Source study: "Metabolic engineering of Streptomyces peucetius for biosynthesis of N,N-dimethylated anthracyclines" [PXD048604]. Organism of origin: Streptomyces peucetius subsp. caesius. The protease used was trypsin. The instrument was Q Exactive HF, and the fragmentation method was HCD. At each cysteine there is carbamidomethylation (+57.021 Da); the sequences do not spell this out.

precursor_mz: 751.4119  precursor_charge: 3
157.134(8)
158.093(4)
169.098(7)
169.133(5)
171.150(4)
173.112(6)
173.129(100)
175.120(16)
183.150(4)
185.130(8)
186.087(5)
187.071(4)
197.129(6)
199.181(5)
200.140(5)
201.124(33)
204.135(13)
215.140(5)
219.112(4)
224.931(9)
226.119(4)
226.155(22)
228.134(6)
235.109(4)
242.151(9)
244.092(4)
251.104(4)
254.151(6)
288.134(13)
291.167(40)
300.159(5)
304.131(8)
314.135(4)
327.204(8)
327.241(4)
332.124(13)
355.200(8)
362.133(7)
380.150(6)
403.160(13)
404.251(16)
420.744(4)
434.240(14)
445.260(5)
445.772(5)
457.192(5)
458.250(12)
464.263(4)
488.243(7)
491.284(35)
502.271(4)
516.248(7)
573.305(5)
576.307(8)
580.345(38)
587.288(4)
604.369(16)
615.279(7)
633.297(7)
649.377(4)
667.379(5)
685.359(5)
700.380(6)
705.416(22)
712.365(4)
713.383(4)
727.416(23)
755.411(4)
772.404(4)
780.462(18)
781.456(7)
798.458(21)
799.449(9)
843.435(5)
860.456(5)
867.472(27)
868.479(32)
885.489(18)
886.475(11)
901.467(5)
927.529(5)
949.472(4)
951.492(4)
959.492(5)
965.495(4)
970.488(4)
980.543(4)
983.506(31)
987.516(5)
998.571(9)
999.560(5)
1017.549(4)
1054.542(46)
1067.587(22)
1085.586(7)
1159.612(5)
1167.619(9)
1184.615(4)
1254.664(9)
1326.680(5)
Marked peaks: 204.135 [y2], 291.167 [y3], 404.251 [y4], 491.284 [y5], 604.369 [y6], 705.416 [y7], 868.479 [y8], 983.506 [y9], 1054.542 [y10], 1167.619 [y11], 1254.664 [y12], 201.124 [b2], 667.379 [b7], 780.462 [b8], 927.529 [b9], 998.571 [b10], 965.495 [y9-H2O], 1017.549 [y20-H2O++], 1067.587 [b11-H2O], 173.129 [a2], 157.134 [internal-LA-CO], 185.130 [internal-LA], 187.071 [internal-AD], 197.129 [internal-TL-H2O], 215.140 [internal-TL], 219.112 [internal-FA], 226.155 [internal-PK], 355.200 [internal-PSGI], 502.271 [internal-PSGIF], 573.305 [internal-PSGIFA], 580.345 [internal-PKPSGI]
Proposed peptide: SIPKPSGIFASLADYTLSISGK [confident, 99%]
PTMs: none; Monoisotopic mass: 2251.2100 Da; Error: +1.7 ppm; Share of listed intensity explained: 54%; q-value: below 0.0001; Precursor neutral mass: 2251.214 Da; Order not fixed by the main ion series: S1-I2, P3-G7, G21-K22